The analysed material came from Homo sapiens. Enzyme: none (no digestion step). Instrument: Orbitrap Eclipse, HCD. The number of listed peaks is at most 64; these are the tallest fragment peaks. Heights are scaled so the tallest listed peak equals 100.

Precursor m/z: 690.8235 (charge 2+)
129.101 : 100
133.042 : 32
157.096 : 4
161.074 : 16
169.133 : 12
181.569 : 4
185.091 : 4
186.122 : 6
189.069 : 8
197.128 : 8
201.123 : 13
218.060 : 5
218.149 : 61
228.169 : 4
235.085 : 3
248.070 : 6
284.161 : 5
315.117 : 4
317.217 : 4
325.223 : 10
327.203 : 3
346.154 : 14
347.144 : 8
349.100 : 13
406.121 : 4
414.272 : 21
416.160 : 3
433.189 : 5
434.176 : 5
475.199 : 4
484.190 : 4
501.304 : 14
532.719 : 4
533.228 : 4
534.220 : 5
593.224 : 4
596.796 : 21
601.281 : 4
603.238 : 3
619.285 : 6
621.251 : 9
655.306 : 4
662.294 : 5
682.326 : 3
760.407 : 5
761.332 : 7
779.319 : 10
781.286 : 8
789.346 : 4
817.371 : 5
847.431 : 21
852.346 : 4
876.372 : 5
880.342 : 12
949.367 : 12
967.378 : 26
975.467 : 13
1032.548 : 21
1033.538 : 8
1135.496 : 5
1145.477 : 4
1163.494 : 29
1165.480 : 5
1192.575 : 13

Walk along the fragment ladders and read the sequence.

The precursor sits at m/z 690.8235 with charge 2+, so the neutral mass is 1379.632 Da.

y-ion ladder, read starting at the C-terminus, from H2O plus a proton (19.018):
y2 218.149: +199.131 = perhaps A + K (order unknown)
y3 317.217: +99.068 = V
y4 414.272: +97.055 = P
y5 501.304: +87.032 = S
y7 760.407: +259.103 = perhaps C(+57.02) + V, or M + Q (order unknown)
y8 847.431: +87.024 = S
y10 1032.548: +185.117 = perhaps G + K (order unknown)
y11 1192.575: +160.027 = C(+57.02)
Gap from the last y ion to MH+: 188.06 = perhaps G + M, or S + T (order unknown)

Beginning at a proton (1.007), read the b ions from the N-terminus:
b2 189.069: +188.062 = perhaps G + M, or S + T (order unknown)
b3 349.100: +160.031 = C(+57.02)
b4 406.121: +57.021 = G
b5 534.220: +128.099 = K
b6 621.251: +87.031 = S
b7 781.286: +160.035 = C(+57.02)
b8 880.342: +99.056 = V
b9 967.378: +87.036 = S
b11 1163.494: +196.116 = perhaps P + V (order unknown)
From the final b ion to the full peptide (MH+, water subtracted): 199.14 = perhaps A + K (order unknown)

Combined: {188.062}C[+57.0215]GKSC[+57.0215]VSPV{199.131}. These steps give only the mass of each gap.

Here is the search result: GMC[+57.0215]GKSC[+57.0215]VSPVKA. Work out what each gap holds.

GM accounts for the 188.062 gap (calc. 188.062).
KA accounts for the 199.131 gap (calc. 199.132).
The whole peptide comes to 1379.636 Da, against 1379.632 measured.

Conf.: 99%
Fragment assignments: imm C(cam) = 133.042, int(SP-CO) = 157.096, a2 = 161.074, int(PV-CO) = 169.133, int(SP) = 185.091, int(GK) = 186.122, b2 = 189.069, int(PV) = 197.128, y2-NH3 = 201.123, int(C[+57.0215]G) = 218.060, y2 = 218.149, int(VK) = 228.169, int(SC[+57.0215]) = 248.070, int(VSP) = 284.161, y3 = 317.217, int(PVK) = 325.223, int(C[+57.0215]GK) = 346.154, b3 = 349.100, b4 = 406.121, y4 = 414.272, b9^2+ = 484.190, y5 = 501.304, b10^2+ = 532.719, b5 = 534.220, y11^2+ = 596.796, b6-H2O = 603.238, b6 = 621.251, y7 = 760.407, b7 = 781.286, y8 = 847.431, a8 = 852.346, b8 = 880.342, b9-H2O = 949.367, b9 = 967.378, y10 = 1032.548, a11 = 1135.496, b11-H2O = 1145.477, b11 = 1163.494, y11 = 1192.575